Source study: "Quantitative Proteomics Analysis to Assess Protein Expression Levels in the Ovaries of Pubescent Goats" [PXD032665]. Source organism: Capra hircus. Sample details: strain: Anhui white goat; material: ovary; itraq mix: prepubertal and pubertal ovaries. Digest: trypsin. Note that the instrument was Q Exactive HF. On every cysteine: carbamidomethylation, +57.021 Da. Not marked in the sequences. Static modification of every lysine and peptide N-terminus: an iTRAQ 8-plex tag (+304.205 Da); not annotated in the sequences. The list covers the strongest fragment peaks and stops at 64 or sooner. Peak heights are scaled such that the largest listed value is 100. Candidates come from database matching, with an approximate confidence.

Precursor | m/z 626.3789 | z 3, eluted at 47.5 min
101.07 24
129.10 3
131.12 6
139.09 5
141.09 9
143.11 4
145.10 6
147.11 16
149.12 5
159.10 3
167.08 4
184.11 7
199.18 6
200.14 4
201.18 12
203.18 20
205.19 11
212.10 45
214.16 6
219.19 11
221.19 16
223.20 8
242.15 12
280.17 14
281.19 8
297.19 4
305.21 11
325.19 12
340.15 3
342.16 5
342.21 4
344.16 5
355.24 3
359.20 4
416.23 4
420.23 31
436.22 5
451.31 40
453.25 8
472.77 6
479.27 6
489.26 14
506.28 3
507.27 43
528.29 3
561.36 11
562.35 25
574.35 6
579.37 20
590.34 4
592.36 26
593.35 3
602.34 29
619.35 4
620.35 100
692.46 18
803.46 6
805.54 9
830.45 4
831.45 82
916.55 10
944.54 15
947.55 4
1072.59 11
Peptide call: DSLPNIQLLQK
Confidence in the match: 99%
Formula: C70[13C]14H145N21[15N]2O24
Error: -5.0 ppm
From protein: Multimerin-1 (MMRN1, A0A452FPQ0)
Protein positions: 939-949
Fragment matches:
m/z 101.07: immonium Q
m/z 212.10: internal PN
m/z 214.16: internal IQ-CO
m/z 242.15: internal IQ
m/z 305.21: tag ion
m/z 420.23: b1
m/z 451.31: y1
m/z 453.25: internal PNIQ
m/z 479.27: a2
m/z 489.26: b2-H2O
m/z 507.27: b2
m/z 561.36: y2-H2O
m/z 562.35: y2-NH3
m/z 579.37: y2
m/z 592.36: a3
m/z 602.34: b3-H2O
m/z 620.35: b3
m/z 692.46: y3
m/z 805.54: y4
m/z 831.45: b5
m/z 944.54: b6
m/z 1072.59: b7